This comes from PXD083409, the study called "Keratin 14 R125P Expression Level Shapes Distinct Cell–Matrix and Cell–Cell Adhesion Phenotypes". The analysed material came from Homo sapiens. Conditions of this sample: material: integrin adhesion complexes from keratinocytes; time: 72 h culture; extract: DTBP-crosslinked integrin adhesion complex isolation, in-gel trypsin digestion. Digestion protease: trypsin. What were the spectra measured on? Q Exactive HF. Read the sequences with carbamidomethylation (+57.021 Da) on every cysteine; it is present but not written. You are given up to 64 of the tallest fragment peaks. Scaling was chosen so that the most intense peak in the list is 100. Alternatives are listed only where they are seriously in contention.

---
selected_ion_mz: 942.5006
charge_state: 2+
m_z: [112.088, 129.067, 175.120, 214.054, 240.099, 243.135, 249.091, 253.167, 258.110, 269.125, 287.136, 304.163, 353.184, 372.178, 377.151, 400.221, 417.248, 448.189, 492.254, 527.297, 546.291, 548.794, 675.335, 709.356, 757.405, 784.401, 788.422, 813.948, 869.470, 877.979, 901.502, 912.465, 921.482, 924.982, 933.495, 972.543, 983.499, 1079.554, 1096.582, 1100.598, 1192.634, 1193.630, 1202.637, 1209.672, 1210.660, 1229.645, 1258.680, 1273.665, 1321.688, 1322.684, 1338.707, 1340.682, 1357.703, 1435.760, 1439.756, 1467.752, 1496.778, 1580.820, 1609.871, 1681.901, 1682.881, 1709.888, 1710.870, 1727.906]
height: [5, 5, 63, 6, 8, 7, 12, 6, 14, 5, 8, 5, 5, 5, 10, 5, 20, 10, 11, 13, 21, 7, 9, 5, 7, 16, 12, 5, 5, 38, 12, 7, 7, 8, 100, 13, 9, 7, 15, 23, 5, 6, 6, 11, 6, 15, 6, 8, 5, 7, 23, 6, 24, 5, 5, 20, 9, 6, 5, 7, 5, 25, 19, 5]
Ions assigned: y1 at 175.120 | y2 at 304.163 | y3 at 417.248 | y4 at 546.291 | y5 at 675.335 | y6 at 788.422 | y7 at 901.502 | y8 at 972.543 | y9 at 1100.598 | y10 at 1229.645 | y11 at 1357.703 | y12(2+) at 757.405 | y13(2+) at 813.948 | y14(2+) at 877.979 | b2 at 258.110 | b4 at 527.297 | b6 at 784.401 | b7 at 912.465 | b8 at 983.499 | b8(2+) at 492.254 | b9 at 1096.582 | b9(2+) at 548.794 | b10 at 1209.672 | b11 at 1338.707 | b12 at 1467.752 | b14 at 1709.888 | y2-17 at 287.136 | y3-17 at 400.221 | y11-17 at 1340.682 | y12-17 at 1496.778 | y13-17 at 1609.871 | y14-17(2+) at 869.470 | b2-18 at 240.099 | b3-18 at 353.184 | b9-17 at 1079.554 | b10-17 at 1192.634 | b11-17 at 1321.688 | a12 at 1439.756 | p-18(2+) at 933.495 | int. LE at 243.135 | int. LEE at 372.178 | R-17 immonium at 112.088 | b10-17 13C at 1193.630 | b11-17 13C at 1322.684
Top hit: EQLRQEQALLEEIER
Estimated probability: 99%
Alternative assignments: -
PTMs: none
Calculated mass: 1882.9749 Da
Precursor error: +6.3 ppm
Explained intensity: 81%
Protein: Plectin (PLEC, Q15149)
Neutral mass: 1882.987 Da